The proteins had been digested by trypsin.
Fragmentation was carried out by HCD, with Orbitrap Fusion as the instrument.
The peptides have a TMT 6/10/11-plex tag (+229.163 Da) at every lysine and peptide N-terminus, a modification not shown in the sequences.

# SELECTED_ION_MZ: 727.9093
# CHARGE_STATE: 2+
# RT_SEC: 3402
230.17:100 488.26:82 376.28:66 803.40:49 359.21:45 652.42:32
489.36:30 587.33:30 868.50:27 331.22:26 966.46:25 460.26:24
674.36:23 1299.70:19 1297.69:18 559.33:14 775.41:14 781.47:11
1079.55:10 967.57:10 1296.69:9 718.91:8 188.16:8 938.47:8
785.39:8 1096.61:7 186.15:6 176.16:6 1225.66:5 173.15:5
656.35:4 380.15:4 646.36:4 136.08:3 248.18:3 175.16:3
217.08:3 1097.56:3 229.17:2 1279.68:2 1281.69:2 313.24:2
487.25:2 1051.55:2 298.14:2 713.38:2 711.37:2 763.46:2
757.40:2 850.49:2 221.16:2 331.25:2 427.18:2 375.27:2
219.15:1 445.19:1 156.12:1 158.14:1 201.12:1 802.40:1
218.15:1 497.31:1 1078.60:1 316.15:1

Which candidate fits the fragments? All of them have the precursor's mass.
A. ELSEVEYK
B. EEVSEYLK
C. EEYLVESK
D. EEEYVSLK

B, i.e. EEVSEYLK. Series b and y, matched ions: 5 for A, 14 for B, 6 for C and 8 for D.

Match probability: 99%
Labelled peaks: y1 +K (376.28); y2 +L (489.36); y3 +Y (652.42); y4 +E (781.47); y5 +S (868.50); y6 +V (967.57); y7 +E (1096.61); b1 +E (359.21); b2 +E (488.26); b3 +V (587.33); b4 +S (674.36); b5 +E (803.40); b6 +Y (966.46); b7 +L (1079.55); y4-H2O (763.46); y5-H2O (850.49); y7-H2O (1078.60); b4-H2O (656.35); b5-H2O (785.39); a1 (331.22); a2 (460.26); a3 (559.33); a4 (646.36); a5 (775.41); a6 (938.47); a7 (1051.55); p-H2O^2 (718.91); SE internal (217.08); EVS-H2O internal (298.14); EVS internal (316.15); SEY internal (380.15); EVSE internal (445.19); immonium Y (136.08); tag ion (230.17)